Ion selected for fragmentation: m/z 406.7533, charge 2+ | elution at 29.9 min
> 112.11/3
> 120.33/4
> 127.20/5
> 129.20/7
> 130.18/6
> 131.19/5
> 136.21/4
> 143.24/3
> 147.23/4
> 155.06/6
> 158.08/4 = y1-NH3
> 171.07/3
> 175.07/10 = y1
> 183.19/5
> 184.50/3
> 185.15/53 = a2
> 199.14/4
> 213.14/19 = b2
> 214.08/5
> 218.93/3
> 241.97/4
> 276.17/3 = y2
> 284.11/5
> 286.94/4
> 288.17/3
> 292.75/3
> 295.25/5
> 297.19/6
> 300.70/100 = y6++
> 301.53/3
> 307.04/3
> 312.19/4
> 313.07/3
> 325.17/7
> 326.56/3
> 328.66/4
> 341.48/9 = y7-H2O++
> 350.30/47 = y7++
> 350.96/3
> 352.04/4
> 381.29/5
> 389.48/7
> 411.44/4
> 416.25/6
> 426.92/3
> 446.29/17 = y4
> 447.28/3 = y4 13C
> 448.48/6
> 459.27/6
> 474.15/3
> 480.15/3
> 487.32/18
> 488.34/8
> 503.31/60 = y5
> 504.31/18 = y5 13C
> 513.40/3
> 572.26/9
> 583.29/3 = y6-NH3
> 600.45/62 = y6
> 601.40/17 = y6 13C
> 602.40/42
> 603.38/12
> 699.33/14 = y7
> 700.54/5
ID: IVPGGLTR
Confidence in the match: 0.99
PTMs: none | Monoisotopic mass: 811.4916 Da | Mass error: +0.6 ppm | Bonds covered: 6 of 7 | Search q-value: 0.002 | Organism: Methylorubrum extorquens | Order not fixed by the main ion series: G5-L6

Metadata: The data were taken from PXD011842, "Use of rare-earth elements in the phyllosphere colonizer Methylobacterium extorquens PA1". The sample originates from Methylorubrum extorquens PA1. Sample details: strain: PA1; material: bacterial cells. Enzymatic digestion was performed using trypsin. Spectra from Orbitrap Fusion, fragmentation method HCD. Fragments were measured at unit resolution, so match them within 0.5 m/z.